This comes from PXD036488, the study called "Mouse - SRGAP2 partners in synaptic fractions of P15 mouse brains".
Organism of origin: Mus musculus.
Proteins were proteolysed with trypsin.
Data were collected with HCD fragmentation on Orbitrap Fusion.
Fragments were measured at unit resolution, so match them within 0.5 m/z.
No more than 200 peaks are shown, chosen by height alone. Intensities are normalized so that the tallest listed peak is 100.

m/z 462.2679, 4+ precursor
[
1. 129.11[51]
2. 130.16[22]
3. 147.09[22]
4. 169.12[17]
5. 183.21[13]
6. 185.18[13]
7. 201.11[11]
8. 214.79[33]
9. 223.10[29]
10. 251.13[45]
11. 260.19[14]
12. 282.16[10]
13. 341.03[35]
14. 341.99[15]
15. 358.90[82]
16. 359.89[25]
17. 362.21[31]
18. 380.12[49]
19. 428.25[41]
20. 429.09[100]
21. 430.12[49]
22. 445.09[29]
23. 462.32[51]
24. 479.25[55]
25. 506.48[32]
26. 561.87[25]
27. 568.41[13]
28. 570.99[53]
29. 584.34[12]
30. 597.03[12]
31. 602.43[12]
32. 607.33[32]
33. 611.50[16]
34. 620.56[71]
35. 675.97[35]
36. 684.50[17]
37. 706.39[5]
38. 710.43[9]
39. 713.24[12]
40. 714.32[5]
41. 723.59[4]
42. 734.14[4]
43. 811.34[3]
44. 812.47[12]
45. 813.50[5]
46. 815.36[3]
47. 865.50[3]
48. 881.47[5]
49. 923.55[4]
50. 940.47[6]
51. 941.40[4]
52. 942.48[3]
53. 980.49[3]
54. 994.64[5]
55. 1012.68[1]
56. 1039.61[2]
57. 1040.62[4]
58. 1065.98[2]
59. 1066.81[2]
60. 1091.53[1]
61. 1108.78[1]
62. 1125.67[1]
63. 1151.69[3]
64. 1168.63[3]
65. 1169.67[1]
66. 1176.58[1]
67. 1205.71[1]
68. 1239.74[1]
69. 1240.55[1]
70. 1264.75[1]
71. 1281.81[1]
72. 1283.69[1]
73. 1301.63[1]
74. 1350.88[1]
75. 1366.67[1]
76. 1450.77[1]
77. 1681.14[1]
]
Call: HLEVQVEVREAKPALK (99%)
Modifications: none; Chemical formula: C82H140N24O24; Calculated mass: 1845.0472 Da; Precursor error: -2.6 ppm; Explained intensity: 47%
Fragment matches: y(1)-H2O = 129.11 | y(1) = 147.09 | y(4)^2 = 214.79 | a(2) = 223.10 | b(2) = 251.13 | y(2) = 260.19 | b(3)-H2O = 362.21 | b(3) = 380.12 | y(4) = 428.25 | b(4) = 479.25 | y(9)^2 = 506.48 | y(10)^2 = 570.99 | b(5) = 607.33 | y(11)-H2O^2 = 611.50 | y(11)^2 = 620.56 | y(12)^2 = 684.50 | b(6) = 706.39 | y(13)^2 = 734.14 | y(9)-NH3 = 994.64 | y(11) = 1239.74 | y(11) iso1 = 1240.55